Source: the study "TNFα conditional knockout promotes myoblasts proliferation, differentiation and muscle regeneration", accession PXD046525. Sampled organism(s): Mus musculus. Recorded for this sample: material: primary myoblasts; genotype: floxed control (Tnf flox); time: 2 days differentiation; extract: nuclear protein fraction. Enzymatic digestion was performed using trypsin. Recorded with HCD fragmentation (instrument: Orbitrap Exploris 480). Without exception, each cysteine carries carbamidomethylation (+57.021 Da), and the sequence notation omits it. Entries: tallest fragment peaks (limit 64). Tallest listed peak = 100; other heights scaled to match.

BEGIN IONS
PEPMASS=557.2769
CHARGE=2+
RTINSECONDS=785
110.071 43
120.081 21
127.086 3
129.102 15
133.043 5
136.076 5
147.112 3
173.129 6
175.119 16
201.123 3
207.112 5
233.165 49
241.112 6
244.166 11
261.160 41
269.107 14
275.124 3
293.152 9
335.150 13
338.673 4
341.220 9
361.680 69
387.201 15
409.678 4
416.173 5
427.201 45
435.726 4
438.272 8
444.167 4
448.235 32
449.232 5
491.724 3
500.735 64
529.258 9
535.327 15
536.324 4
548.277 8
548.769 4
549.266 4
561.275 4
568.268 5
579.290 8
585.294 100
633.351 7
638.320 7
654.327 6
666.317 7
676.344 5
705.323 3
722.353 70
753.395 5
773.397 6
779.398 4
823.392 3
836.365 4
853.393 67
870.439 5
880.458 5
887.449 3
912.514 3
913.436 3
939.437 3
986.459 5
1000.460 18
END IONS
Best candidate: IFMHHLCR
Assignment confidence: near certain, 99%
Next best: n/a
Error: +1.9 ppm
Share of listed intensity explained: 79%
Bonds covered: 7 of 7
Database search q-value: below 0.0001
Protein: Myb-binding protein 1A (Mybbp1a, Q7TPV4)
Protein positions: 878-885
Protein's organism: Mus musculus
Neutral mass: 1112.539 Da
Stretches of unproven order: none
Marked peaks:
585.294: y4
722.353: y5
361.680: y5^2+
853.393: y6
500.735: y7^2+
233.165: a2
427.201: y6^2+
110.071: imm. H
261.160: b2
448.235: y3
120.081: imm. F
1000.460: y7
175.119: y1
269.107: int(MH)
335.150: y2
293.152: y4^2+
529.258: b4
548.277: parent-H2O^2+
638.320: a5
666.317: b5
241.112: int(MH-CO)
416.173: int(FMH)
133.043: imm. C(cam)
568.268: y4-NH3
836.365: y6-NH3
549.266: parent-NH3^2+ 13C
548.769: parent-NH3^2+
779.398: b6
275.124: int(HH)
939.437: b7
705.323: y5-NH3
Probable second peptide in the scan: GPSSHLPPPPK, 2+, precursor 557.31. Ions: y1 147.112, y2 244.166, y3 341.220, y4 438.272, y5 535.327, b6 579.290, b7 676.344, b8 773.397